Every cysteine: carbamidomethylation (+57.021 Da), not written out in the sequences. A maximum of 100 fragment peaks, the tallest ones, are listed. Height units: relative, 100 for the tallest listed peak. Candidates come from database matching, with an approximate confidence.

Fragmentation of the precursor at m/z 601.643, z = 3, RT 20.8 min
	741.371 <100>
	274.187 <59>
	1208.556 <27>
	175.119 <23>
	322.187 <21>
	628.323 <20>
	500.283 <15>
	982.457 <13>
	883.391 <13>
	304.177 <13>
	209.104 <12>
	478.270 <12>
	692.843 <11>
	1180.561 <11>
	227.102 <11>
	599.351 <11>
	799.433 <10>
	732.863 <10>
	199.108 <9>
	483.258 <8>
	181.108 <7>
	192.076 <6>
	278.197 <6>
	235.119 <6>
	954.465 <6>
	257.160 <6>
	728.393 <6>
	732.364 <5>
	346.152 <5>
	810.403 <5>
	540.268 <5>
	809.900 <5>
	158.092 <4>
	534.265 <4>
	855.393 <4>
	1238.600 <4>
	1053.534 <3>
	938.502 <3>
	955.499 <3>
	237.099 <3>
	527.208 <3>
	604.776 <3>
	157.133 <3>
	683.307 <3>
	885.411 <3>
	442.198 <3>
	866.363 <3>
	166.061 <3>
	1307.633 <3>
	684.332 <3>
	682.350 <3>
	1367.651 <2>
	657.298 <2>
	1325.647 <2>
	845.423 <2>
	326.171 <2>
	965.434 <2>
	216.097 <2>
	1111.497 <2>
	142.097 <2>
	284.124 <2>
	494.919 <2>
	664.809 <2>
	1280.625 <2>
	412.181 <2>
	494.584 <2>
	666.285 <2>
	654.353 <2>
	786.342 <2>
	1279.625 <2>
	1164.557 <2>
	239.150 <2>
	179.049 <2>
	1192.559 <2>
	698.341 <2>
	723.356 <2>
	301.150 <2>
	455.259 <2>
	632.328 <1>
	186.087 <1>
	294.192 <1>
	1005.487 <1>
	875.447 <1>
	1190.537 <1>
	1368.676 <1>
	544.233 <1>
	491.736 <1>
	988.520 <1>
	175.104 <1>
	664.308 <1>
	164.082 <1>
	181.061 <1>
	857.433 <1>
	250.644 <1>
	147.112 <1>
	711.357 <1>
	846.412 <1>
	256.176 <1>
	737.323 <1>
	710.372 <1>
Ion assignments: 175.119 (y1), 274.187 (y2), 500.283 (y4), 250.644 (y4++), 599.351 (y5), 728.393 (y6), 799.433 (y7), 478.270 (y8++), 628.323 (y11++), 692.843 (y12++), 741.371 (y13++), 494.584 (y13+++), 809.900 (y14++), 540.268 (y14+++), 845.423 (y15++), 322.187 (b3), 158.092 (y1-NH3), 256.176 (y2-H2O), 257.160 (y2-NH3), 483.258 (y4-NH3), 938.502 (y8-NH3), 1053.534 (y9-NH3), 1367.651 (y12-NH3), 684.332 (y12-NH3++), 732.364 (y13-H2O++), 732.863 (y13-NH3++), 304.177 (b3-H2O), 157.133 (a2), 294.192 (a3), 181.108 (internal AH-CO), 186.087 (internal GQ), 199.108 (internal PE-CO), 209.104 (internal AH), 227.102 (internal PE), 235.119 (internal HP), 284.124 (internal PEG), 326.171 (internal EVP), 412.181 (internal PEGQ), 527.208 (internal PEGQD), 683.307 (internal PEGQDR), 494.919 (y13+++ isotope), 810.403 (y14++ isotope)
Best hit: IAHPEGQDRAEVPEVR, 0.99
Modified residues: none | Calculated mass: 1801.9071 Da | Protein's organism: Madurella mycetomatis | Neutral mass: 1801.907 Da

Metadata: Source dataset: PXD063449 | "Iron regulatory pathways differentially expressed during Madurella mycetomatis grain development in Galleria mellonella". Taxonomy: Madurella mycetomatis. Recorded for this sample: strain: MM55; material: mycelia; treatment: iron limitation; time: 7 days; medium: iron-deplete yeast nitrogen base with glucose and glutamine, pH 6.5; extract: SDS lysate, FASP tryptic digest. The enzyme used for digestion was trypsin. Instrument used: Q Exactive. Fragmentation used: HCD.